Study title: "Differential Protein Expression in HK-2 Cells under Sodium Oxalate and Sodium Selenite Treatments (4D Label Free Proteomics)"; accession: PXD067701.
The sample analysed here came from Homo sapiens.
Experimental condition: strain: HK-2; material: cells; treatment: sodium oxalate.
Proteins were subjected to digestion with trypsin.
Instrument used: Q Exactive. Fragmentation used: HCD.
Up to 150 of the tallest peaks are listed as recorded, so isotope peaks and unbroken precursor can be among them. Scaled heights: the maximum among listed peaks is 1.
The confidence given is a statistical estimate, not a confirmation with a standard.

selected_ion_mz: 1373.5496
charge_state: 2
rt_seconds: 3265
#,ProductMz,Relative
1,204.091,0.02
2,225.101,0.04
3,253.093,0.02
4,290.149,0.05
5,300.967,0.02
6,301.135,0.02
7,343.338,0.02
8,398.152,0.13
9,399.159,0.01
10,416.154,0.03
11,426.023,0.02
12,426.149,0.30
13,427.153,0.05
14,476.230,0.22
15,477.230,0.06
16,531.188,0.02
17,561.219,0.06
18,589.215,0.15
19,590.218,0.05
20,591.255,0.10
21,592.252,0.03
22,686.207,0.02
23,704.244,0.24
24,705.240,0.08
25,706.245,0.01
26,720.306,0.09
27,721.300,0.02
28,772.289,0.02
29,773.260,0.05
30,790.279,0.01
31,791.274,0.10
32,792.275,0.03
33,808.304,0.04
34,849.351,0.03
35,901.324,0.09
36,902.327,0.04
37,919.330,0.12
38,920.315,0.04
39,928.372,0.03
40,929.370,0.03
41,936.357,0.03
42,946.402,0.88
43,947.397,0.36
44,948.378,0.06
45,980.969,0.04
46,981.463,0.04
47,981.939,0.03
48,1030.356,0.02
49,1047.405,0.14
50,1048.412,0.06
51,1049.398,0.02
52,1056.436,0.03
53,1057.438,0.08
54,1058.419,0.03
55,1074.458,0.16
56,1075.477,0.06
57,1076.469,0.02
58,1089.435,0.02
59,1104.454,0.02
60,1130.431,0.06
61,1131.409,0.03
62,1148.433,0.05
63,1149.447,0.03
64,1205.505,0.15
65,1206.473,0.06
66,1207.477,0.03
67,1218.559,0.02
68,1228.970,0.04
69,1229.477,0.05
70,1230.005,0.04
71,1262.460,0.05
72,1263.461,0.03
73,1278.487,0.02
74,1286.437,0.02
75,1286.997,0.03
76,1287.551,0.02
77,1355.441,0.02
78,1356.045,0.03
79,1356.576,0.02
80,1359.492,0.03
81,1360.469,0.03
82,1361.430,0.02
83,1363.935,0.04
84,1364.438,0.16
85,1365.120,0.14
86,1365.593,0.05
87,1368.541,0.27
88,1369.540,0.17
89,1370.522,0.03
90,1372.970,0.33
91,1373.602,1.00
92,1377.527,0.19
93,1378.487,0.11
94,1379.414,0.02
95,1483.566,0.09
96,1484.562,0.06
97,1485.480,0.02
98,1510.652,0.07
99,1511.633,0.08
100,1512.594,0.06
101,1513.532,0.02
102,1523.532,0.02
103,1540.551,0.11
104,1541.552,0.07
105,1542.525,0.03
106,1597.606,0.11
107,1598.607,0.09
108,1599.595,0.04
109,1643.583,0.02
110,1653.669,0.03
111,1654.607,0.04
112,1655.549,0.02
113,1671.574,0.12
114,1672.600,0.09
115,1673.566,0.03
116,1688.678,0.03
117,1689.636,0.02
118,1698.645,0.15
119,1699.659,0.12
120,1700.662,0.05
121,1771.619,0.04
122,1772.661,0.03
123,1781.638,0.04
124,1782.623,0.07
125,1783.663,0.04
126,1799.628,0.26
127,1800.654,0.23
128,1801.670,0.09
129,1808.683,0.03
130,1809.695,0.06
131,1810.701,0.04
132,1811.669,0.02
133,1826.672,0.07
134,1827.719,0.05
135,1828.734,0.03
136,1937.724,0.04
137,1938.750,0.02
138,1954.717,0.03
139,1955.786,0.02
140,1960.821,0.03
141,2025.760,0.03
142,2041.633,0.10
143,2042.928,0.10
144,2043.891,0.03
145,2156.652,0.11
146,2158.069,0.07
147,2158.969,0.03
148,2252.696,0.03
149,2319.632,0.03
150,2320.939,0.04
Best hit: (carb)-MDHYDSQQTNDYMQPEEDWDR
Estimated confidence: 50%
Fragment assignments:
290.149,y2
476.230,y3
591.255,y4
720.306,y5
849.351,y6
946.402,y7
1074.458,y8
1205.505,y9
1368.541,y10
1483.566,y11
1597.606,y12
1698.645,y13
920.315,b7
1378.487,b11
1672.600,b13
1800.654,b14
1228.970,b19²⁺
928.372,y7-H2O
929.370,y7-NH3
1056.436,y8-H2O
1057.438,y8-NH3
1808.683,y14-H2O
1809.695,y14-NH3
1937.724,y15-NH3
1030.356,b8-H2O
1131.409,b9-H2O
1360.469,b11-H2O
1523.532,b12-H2O
1654.607,b13-H2O
1655.549,b13-NH3
1782.623,b14-H2O
1783.663,b14-NH3
1772.661,a14
225.101,internal DH-CO
253.093,internal DH
531.188,internal DHYD
477.230,y3+i
1229.477,b19²⁺+i
1369.540,y10+i
1484.562,y11+i
1598.607,y12+i
1699.659,y13+i
1700.662,y13+2i
1801.670,b14+i
1810.701,y14-NH3+i